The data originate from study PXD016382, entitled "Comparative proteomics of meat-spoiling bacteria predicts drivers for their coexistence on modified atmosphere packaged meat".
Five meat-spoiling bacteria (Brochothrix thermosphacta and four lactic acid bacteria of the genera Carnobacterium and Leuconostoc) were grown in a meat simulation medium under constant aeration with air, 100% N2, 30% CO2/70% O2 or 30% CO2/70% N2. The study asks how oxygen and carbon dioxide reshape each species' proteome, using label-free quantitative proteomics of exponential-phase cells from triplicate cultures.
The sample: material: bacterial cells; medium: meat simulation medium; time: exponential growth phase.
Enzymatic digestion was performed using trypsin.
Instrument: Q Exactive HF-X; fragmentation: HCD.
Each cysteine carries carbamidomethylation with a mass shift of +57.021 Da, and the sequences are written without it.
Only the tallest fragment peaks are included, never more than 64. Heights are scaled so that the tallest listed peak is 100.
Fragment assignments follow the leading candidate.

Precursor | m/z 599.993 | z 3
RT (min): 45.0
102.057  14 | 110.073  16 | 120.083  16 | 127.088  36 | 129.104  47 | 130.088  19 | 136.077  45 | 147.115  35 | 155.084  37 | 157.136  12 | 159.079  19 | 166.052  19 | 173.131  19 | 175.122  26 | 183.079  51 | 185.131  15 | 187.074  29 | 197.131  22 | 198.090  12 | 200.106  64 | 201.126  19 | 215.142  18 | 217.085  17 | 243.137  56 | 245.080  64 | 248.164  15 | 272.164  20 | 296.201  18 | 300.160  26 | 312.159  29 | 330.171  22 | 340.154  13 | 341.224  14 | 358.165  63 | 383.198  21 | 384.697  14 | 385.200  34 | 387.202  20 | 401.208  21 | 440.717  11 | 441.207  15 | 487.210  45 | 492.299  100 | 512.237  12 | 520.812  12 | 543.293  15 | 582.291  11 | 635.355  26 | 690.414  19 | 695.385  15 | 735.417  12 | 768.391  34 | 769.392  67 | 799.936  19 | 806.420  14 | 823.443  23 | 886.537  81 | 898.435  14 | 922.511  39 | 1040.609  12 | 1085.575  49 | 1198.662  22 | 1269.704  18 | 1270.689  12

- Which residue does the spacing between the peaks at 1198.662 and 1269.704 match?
  The gap amounts to 71.042; the matching residue is alanine (A) at residue mass 71.037.

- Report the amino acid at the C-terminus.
  Lysine (K).

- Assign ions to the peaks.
  147.115 -> y1; 695.385 -> y5; 823.443 -> y6; 922.511 -> y7; 1085.575 -> y8; 543.293 -> y8(2+); 1198.662 -> y9; 1269.704 -> y10; 635.355 -> y10(2+); 735.417 -> y12(2+); 799.936 -> y13(2+); 200.106 -> b2; 129.104 -> y1-H2O; 130.088 -> y1-NH3; 806.420 -> y6-NH3; 183.079 -> b2-NH3; 512.237 -> b5-NH3; 582.291 -> b6-H2O; 272.164 -> int. SIA; 312.159 -> int. ESI-H2O; 330.171 -> int. ESI; 401.208 -> int. ESIA; 102.057 -> imm E; 136.077 -> imm Y

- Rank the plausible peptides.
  {"AQESIALYVQQEYKK": "99%"}

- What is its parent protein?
  ABC transporter substrate-binding protein (CNY62_11230, A0A1D2KW31, Brochothrix thermosphacta), residues 374 to 388; number of other genes with the same peptide: 1.

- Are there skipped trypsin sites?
  Uncut after K14; total 1.

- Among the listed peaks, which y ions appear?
  y1, y5, y6, y7, y8, y9, y10, y12 and y13.

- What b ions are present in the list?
  b2.